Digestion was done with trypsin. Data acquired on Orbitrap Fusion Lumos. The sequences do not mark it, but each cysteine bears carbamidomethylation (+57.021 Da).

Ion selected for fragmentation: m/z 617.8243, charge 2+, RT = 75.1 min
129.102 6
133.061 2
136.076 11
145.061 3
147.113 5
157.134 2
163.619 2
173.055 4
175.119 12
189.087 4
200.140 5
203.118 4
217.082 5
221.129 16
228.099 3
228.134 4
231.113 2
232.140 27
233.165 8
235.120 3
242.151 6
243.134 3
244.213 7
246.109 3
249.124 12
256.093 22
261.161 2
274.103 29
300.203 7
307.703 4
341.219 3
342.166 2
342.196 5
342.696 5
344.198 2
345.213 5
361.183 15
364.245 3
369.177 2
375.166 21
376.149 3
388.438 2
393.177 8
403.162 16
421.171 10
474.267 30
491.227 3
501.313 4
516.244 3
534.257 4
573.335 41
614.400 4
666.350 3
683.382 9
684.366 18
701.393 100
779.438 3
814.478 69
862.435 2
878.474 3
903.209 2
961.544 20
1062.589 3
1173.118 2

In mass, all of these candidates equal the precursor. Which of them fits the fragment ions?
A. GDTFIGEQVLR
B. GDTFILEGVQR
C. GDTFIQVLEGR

Option C: GDTFIQVLEGR.

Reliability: 0.99
Fragment ions:
  145.061 a2
  173.055 b2
  175.119 y1
  189.087 internal-DT-CO
  200.140 internal-QV-CO
  217.082 internal-DT
  221.129 internal-TF-CO
  228.134 internal-QV
  231.113 internal-TF-H2O
  232.140 y2
  233.165 internal-FI-CO
  242.151 internal-IQ
  243.134 internal-LE
  246.109 a3
  249.124 internal-TF
  256.093 b3-H2O
  261.161 internal-FI
  274.103 b3
  341.219 internal-IQV
  342.196 y6-H2O(2+)
  361.183 y3
  393.177 a4
  403.162 b4-H2O
  421.171 b4
  474.267 y4
  516.244 b5-H2O
  534.257 b5
  573.335 y5
  683.382 y6-H2O
  684.366 y6-NH3
  701.393 y6
  814.478 y7
  961.544 y8
  1062.589 y9